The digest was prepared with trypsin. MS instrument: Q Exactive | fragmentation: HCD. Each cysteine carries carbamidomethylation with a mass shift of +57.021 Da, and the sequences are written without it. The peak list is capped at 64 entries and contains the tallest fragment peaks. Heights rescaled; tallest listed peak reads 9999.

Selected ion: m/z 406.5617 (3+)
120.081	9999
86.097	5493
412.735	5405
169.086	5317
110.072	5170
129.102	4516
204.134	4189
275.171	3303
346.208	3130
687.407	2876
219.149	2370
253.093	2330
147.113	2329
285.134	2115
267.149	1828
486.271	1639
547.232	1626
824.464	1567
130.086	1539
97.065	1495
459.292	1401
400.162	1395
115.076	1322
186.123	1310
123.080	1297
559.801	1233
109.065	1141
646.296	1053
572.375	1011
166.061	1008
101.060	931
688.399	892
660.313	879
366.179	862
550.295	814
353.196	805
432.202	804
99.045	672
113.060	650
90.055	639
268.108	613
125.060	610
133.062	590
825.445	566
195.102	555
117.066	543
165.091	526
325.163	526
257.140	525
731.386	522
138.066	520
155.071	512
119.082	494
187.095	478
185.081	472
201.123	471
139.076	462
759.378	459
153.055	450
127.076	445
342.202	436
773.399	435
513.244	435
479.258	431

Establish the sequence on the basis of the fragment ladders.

With a charge of 3+, the precursor at m/z 406.5617 amounts to 1216.663 Da as a neutral molecule.

The y-ion series, read from the C-terminus, with a start of 19.018 (water plus a proton):
y1 147.113: +128.095 = K
y2 204.134: +57.021 = G
y3 275.171: +71.037 = A
y4 346.208: +71.037 = A
y5 459.292: +113.084 = L/I
y6 572.375: +113.083 = L/I
y7 687.407: +115.032 = D
y8 824.464: +137.057 = H
Mass difference, last y ion to MH+: 393.21 = a gap, left open

b series read N-terminus first; origin at a proton (1.007):
b 646.296: +645.289 = a gap, left open
b 759.378: +113.082 = L/I

That gives [393.21 Da]HDLLAAGK; these steps do not settle the rest. I and L are not distinguished.

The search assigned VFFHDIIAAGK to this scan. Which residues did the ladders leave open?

393.21: VFF, 393.205 by calculation
Total: 1216.660 Da calculated, 1216.663 Da from the precursor.

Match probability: 0.99
Fragment assignments:
ion	m/z
imm L/I	86.097
imm H	110.072
imm F	120.081
y1-H2O	129.102
y1-NH3	130.086
y1	147.113
y2-H2O	186.123
y2	204.134
a2	219.149
internal HD	253.093
internal FH-CO	257.140
y3	275.171
internal FH	285.134
internal DII	342.202
y4	346.208
internal HDI	366.179
internal FHD	400.162
y8++	412.735
internal FFH	432.202
y5	459.292
internal HDII	479.258
y9++	486.271
internal FHDI	513.244
internal FFHD	547.232
y10++	559.801
y6	572.375
b5	646.296
y7	687.407
a6	731.386
b6	759.378
y8	824.464